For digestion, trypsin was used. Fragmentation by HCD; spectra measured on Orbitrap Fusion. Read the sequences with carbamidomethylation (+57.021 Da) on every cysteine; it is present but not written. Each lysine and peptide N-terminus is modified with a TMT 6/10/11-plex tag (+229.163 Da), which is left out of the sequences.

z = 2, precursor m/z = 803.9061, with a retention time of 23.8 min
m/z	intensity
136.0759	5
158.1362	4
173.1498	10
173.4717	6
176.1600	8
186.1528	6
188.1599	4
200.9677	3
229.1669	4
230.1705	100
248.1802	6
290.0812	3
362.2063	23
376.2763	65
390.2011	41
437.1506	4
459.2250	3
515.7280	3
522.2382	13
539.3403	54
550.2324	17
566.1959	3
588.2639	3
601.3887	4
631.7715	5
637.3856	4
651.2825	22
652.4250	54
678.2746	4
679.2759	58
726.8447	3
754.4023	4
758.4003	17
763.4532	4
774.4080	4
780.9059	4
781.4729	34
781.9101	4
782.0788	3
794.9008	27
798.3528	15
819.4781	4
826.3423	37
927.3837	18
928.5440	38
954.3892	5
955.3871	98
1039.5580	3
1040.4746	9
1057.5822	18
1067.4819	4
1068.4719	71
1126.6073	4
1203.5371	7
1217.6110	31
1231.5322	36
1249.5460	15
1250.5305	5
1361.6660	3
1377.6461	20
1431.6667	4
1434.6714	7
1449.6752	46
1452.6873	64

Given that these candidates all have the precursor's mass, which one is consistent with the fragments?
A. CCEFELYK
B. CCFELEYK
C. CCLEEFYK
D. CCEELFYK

Final answer: A, CCEFELYK.

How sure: 99%
Explained peaks: 136.0759 imm. Y | 230.1705 cleaved tag | 290.0812 int CE | 362.2063 a1 | 376.2763 y1 | 390.2011 b1 | 437.1506 int CEF | 522.2382 a2 | 539.3403 y2 | 550.2324 b2 | 566.1959 int CEFE | 651.2825 a3 | 652.4250 y3 | 679.2759 b3 | 763.4532 y4-H2O | 781.4729 y4 | 794.9008 parent-H2O 2+ | 798.3528 a4 | 826.3423 b4 | 928.5440 y5 | 955.3871 b5 | 1040.4746 a6 | 1057.5822 y6 | 1068.4719 b6 | 1203.5371 a7 | 1217.6110 y7 | 1231.5322 b7